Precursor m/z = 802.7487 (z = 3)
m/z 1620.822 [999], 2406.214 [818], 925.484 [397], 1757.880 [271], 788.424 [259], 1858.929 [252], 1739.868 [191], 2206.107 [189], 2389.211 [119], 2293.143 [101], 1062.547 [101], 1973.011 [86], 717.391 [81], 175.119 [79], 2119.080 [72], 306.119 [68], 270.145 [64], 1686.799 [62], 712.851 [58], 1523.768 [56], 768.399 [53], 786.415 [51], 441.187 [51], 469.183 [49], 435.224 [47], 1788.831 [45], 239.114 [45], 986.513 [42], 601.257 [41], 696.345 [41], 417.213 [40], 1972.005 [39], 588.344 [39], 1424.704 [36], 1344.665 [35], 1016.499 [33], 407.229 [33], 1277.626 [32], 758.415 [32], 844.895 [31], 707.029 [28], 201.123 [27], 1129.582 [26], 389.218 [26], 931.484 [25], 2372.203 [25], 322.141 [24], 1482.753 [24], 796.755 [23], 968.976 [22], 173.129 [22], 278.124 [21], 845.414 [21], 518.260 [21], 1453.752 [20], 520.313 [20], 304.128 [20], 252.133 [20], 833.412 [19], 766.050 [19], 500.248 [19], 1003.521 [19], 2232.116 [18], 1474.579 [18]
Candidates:
1. LSSFLTHPVFNTHHAETNVVR (prob. 99%)
Monoisotopic mass: 2405.2240 Da
Bonds covered: 16 of 20
Measured neutral mass: 2405.224 Da
Stretches of unproven order: N11-T12, T17-V20
Ions assigned:
m/z 1620.822 [999] "y14", 2406.214 [818] "parent", 925.484 [397] "y8", 1757.880 [271] "y15", 788.424 [259] "y7", 1858.929 [252] "y16", 1739.868 [191] "y15-H2O", 2206.107 [189] "y19", 2389.211 [119] "none", 2293.143 [101] "y20", 1062.547 [101] "y9", 1973.011 [86] "y17 isotope", 717.391 [81] "y6", 175.119 [79] "y1", 2119.080 [72] "y18", 306.119 [68] "none", 270.145 [64] "b3-H2O", 1686.799 [62] "none", 712.851 [58] "y12++", 1523.768 [56] "y13", 768.399 [53] "b7-H2O", 786.415 [51] "b7", 441.187 [51] "none", 469.183 [49] "none", 435.224 [47] "b4", 1788.831 [45] "none", 239.114 [45] "internal-TH", 986.513 [42] "y17++", 601.257 [41] "none", 696.345 [41] "internal-PVFNTH", 417.213 [40] "b4-H2O", 1972.005 [39] "y17", 588.344 [39] "y5", 1424.704 [36] "y12", 1344.665 [35] "none", 1016.499 [33] "none", 407.229 [33] "a4", 1277.626 [32] "y11", 758.415 [32] "a7", 844.895 [31] "none", 707.029 [28] "y18+++", 201.123 [27] "b2", 1129.582 [26] "none", 389.218 [26] "none", 931.484 [25] "none", 2372.203 [25] "none", 322.141 [24] "internal-SSF", 1482.753 [24] "none", 796.755 [23] "parent-H2O+++", 968.976 [22] "none", 173.129 [22] "a2", 278.124 [21] "none", 845.414 [21] "none", 518.260 [21] "none", 1453.752 [20] "none", 520.313 [20] "none", 304.128 [20] "internal-SSF-H2O", 252.133 [20] "none", 833.412 [19] "none", 766.050 [19] "none", 500.248 [19] "none", 1003.521 [19] "none", 2232.116 [18] "b20", 1474.579 [18] "none"

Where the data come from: The sample was sourced from Nematostella vectensis. The proteins had been digested by trypsin. Instrument | Q Exactive. Processing: isotope clusters collapsed and converted to charge 1; other peaks left as measured.